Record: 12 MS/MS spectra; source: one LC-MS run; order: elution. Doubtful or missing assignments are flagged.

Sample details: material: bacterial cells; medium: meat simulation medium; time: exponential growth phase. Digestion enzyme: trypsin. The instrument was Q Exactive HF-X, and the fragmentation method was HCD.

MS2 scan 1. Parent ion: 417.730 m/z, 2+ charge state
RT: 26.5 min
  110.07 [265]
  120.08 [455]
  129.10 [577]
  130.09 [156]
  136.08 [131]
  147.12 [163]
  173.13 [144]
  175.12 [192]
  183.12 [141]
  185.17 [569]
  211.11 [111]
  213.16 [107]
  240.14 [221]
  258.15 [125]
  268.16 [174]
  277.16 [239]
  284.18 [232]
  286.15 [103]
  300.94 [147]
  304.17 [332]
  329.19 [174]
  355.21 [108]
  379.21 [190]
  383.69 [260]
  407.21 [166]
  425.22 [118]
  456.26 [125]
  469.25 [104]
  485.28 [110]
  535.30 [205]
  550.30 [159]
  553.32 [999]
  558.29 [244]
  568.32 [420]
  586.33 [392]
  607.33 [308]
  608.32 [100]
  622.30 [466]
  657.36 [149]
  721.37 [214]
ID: IVGDVM(+15.99)GK
P(correct): 0.90
Peak annotations: 147.12 y1+ | 622.30 y6+ | 721.37 y7+ | 213.16 b2+ | 129.10 y1-H2O+ | 130.09 y1-NH3+ | 558.29 y6-CH4SO+ | 185.17 a2+

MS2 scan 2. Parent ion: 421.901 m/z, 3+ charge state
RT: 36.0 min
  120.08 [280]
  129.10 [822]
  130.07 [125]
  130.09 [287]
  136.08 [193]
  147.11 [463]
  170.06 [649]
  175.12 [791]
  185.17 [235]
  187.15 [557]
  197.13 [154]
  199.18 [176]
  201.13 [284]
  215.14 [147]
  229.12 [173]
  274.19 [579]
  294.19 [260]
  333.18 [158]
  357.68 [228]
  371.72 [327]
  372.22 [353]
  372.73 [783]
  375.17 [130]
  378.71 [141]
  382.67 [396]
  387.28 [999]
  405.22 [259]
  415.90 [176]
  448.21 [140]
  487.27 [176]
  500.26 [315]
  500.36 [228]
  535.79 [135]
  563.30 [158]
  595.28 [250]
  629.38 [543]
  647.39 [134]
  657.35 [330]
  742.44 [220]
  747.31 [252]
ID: QYKDNDLLVR
P(correct): 0.90
Peak annotations: 175.12 y1+ | 274.19 y2+ | 387.28 y3+ | 500.36 y4+ | 382.67 b6++ | 747.31 b6-NH3+ | 415.90 precursor-H2O+++ | 136.08 Imm-Y

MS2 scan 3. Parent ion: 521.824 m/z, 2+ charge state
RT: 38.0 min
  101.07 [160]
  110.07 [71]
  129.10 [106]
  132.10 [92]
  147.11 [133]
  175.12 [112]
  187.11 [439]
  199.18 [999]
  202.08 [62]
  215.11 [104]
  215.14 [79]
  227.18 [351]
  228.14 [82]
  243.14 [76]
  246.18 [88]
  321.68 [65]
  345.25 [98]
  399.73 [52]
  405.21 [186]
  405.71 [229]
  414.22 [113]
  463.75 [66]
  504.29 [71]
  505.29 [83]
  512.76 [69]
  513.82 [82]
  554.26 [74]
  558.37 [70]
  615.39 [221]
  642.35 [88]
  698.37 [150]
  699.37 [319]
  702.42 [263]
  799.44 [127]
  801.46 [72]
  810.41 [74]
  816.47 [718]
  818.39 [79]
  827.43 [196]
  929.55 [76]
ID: LLNSGGGVVVK
P(correct): 0.99
Peak annotations: 147.11 y1+ | 246.18 y2+ | 345.25 y3+ | 558.37 y6+ | 615.39 y7+ | 702.42 y8+ | 816.47 y9+ | 929.55 y10+ | 227.18 b2+ | 129.10 y1-H2O+ | 799.44 y9-NH3+ | 399.73 y9-H2O++ | 199.18 a2+ | 202.08 NS internal | 228.14 LN internal

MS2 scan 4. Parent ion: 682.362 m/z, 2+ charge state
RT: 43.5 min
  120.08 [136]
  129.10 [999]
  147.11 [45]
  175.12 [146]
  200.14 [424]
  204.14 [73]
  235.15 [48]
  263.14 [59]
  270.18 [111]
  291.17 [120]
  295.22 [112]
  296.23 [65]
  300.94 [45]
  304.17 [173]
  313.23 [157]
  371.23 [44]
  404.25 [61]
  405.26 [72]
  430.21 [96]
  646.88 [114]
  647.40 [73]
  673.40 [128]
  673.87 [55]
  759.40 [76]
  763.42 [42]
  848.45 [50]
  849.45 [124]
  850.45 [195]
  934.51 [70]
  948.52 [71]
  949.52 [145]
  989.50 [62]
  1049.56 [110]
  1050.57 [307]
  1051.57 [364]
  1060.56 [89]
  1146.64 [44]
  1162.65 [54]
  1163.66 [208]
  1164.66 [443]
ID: GRTDFQILEER
P(correct): 0.90
Peak annotations: 175.12 y1+ | 304.17 y2+ | 934.51 y7+ | 430.21 b4+ | 1060.56 b9+ | 120.08 Imm-F
Likely interfering peptide: AKLTVSDLELSGK (2+, m/z 680.90): 147.11 y1+ | 200.14 b2+ | 204.14 y2+ | 291.17 y3+ | 313.23 b3+ | 404.25 y4+ | 848.45 y8+

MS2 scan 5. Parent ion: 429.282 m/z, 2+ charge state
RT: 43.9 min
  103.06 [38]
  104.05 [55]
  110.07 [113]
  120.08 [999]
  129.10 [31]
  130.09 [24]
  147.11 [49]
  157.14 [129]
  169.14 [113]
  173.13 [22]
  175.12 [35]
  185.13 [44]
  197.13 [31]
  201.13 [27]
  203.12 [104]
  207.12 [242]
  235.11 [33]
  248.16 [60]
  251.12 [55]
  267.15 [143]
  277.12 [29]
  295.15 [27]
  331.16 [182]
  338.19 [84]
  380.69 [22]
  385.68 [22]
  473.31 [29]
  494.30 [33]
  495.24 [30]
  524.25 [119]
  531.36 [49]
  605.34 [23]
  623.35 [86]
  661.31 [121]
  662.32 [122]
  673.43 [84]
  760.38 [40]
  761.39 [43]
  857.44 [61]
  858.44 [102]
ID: VNLIIASK
P(correct): 0.65
Peak annotations: 147.11 y1+ | 531.36 y5+ | 129.10 y1-H2O+ | 130.09 y1-NH3+ | 201.13 y4-NH3++

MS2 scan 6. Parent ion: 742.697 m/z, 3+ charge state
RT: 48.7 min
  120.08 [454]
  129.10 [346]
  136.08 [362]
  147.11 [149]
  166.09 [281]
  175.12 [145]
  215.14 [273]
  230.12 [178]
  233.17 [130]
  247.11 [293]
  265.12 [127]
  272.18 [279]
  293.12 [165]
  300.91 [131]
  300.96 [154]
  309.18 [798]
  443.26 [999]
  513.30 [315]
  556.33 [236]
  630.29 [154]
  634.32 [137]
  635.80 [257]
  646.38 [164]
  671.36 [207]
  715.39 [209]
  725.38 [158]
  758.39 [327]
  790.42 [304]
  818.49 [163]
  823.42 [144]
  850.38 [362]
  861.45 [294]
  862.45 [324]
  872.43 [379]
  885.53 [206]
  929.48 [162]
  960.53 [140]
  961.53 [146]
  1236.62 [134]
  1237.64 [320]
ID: LKDFSMSYDGPLNSDGNIPR
P(correct): 0.90
Peak annotations: 175.12 y1+ | 272.18 y2+ | 556.33 y5+ | 671.36 y6+ | 758.39 y7+ | 872.43 y8+ | 120.08 Imm-F | 136.08 Imm-Y

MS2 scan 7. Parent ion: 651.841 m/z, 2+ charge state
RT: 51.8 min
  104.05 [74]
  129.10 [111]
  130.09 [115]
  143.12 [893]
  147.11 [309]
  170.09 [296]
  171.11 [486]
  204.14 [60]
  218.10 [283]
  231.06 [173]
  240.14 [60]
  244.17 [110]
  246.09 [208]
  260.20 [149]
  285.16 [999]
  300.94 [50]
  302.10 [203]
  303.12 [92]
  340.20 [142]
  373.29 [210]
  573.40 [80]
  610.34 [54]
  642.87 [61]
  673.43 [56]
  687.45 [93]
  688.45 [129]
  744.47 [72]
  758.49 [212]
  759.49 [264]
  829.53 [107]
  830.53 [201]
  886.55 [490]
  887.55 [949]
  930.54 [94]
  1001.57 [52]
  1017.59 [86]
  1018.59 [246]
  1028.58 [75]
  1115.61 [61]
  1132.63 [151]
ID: DDAADAATAALLGK
P(correct): 0.90
Peak annotations: 147.11 y1+ | 204.14 y2+ | 673.43 y7+ | 744.47 y8+ | 930.54 y10+ | 1001.57 y11+ | 231.06 b2+ | 302.10 b3+ | 129.10 y1-H2O+ | 130.09 y1-NH3+
Likely interfering peptide: GINMGAANSILIK (2+, m/z 651.37): 171.11 b2+ | 260.20 y2+ | 285.16 b3+ | 373.29 y3+ | 573.40 y5+ | 687.45 y6+ | 758.49 y7+ | 829.53 y8+ | 886.55 y9+ | 1017.59 y10+

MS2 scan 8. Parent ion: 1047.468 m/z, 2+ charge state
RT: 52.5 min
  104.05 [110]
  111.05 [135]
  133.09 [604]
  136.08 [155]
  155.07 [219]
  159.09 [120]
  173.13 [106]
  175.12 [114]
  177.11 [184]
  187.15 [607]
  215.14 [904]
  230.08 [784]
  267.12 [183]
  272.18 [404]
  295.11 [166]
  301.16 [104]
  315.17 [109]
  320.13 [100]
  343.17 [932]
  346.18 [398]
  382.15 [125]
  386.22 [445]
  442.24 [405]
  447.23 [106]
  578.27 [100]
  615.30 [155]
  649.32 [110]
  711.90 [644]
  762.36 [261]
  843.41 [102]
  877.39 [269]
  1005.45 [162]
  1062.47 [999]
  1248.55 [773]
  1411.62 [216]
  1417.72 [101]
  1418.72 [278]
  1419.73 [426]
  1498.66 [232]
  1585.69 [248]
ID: TIMYSSYWGQDFNDNPR
P(correct): 0.99
Peak annotations: 175.12 y1+ | 272.18 y2+ | 386.22 y3+ | 615.30 y5+ | 762.36 y6+ | 877.39 y7+ | 1005.45 y8+ | 1062.47 y9+ | 1248.55 y10+ | 1411.62 y11+ | 1498.66 y12+ | 1585.69 y13+ | 215.14 b2+ | 346.18 b3+ | 578.27 b5-H2O+ | 187.15 a2+ | 230.08 ND internal | 267.12 MY-CO internal | 295.11 MY internal | 382.15 MYS internal | 104.05 Imm-M | 136.08 Imm-Y | 159.09 Imm-W

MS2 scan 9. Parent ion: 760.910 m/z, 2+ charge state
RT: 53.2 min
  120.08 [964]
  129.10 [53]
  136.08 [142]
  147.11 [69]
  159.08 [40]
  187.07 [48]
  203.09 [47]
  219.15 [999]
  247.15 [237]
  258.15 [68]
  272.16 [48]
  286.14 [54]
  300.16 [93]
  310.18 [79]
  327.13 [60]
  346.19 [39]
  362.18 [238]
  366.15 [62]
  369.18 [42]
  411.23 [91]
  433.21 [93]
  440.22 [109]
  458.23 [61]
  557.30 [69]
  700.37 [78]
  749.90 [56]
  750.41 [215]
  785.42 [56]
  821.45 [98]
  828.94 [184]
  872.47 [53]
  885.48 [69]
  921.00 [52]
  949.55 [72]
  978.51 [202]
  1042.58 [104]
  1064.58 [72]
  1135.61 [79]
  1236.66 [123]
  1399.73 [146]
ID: AMYLGIDQAVIGNR
P(correct): 0.90
Peak annotations: 346.19 y3+ | 872.47 y8+ | 1042.58 y10+ | 203.09 b2+ | 366.15 b3+ | 136.08 Imm-Y

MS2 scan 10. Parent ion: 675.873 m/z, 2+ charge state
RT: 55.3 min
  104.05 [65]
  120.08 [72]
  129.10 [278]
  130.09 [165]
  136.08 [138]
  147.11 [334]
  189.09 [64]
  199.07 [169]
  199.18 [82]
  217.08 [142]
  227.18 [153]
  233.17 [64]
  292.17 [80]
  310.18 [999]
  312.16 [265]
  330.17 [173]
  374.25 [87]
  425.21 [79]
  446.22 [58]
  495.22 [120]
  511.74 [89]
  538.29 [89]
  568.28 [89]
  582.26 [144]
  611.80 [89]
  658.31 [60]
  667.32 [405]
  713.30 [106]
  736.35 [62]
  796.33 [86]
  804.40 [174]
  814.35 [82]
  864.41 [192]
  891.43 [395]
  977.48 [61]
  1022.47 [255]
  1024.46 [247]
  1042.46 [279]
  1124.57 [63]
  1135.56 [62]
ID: ILFIGAGANDFGR
P(correct): 0.90
Peak annotations: 736.35 y7+ | 864.41 y9+ | 977.48 y10+ | 1124.57 y11+ | 227.18 b2+ | 374.25 b3+ | 199.18 a2+ | 120.08 Imm-F

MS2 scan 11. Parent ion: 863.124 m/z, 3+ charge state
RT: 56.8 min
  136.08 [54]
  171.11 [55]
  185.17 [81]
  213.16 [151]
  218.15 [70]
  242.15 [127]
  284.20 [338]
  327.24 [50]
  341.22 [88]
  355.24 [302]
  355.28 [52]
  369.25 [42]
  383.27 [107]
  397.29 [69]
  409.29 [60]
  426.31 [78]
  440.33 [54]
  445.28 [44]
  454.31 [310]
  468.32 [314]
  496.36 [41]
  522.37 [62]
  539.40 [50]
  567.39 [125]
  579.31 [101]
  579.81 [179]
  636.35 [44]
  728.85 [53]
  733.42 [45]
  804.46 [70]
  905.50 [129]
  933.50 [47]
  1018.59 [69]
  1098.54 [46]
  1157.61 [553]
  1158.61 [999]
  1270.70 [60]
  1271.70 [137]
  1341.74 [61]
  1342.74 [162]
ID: STHPNIEVGYTQELLTAETATLAK
P(correct): 0.90
Peak annotations: 218.15 y2+ | 733.42 y7+ | 804.46 y8+ | 905.50 y9+ | 1018.59 y10+ | 1098.54 b10+ | 728.85 b13++ | 136.08 Imm-Y
Likely interfering peptide: LVAVALPQGDMALNIAK (2+, m/z 862.51): 213.16 b2+ | 284.20 b3+ | 383.27 b4+ | 445.28 y4+ | 454.31 b5+ | 567.39 b6+ | 1157.61 y11+ | 1270.70 y12+ | 1341.74 y13+

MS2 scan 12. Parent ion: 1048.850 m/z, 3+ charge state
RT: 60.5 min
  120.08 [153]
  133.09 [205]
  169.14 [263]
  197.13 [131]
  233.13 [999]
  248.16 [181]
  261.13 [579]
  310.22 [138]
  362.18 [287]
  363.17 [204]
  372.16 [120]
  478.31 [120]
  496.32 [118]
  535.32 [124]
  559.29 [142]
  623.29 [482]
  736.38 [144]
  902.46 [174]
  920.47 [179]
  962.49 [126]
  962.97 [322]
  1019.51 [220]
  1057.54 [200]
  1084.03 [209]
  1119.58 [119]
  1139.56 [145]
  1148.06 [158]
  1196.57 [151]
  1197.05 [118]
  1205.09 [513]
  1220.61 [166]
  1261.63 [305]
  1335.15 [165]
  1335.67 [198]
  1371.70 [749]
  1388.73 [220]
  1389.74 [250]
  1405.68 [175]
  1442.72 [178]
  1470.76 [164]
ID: M(+15.99)ITNFINQEIADFSVNAYHNGDVTSVTK
P(correct): 0.99
Peak annotations: 248.16 y2+ | 535.32 y5+ | 920.47 y9+ | 1057.54 y10+ | 1405.68 y13+ | 962.97 y18++ | 1019.51 y19++ | 1084.03 y20++ | 1148.06 y21++ | 1205.09 y22++ | 1261.63 y23++ | 1335.15 y24++ | 1442.72 y26++ | 261.13 b2+ | 362.18 b3+ | 623.29 b5+ | 736.38 b6+ | 1220.61 b10+ | 902.46 y9-H2O+ | 1139.56 y21-NH3++ | 1196.57 y22-NH3++ | 197.13 b2-CH4SO+ | 559.29 b5-CH4SO+ | 233.13 a2+ | 363.17 TNF internal | 372.16 NQE internal | 120.08 Imm-F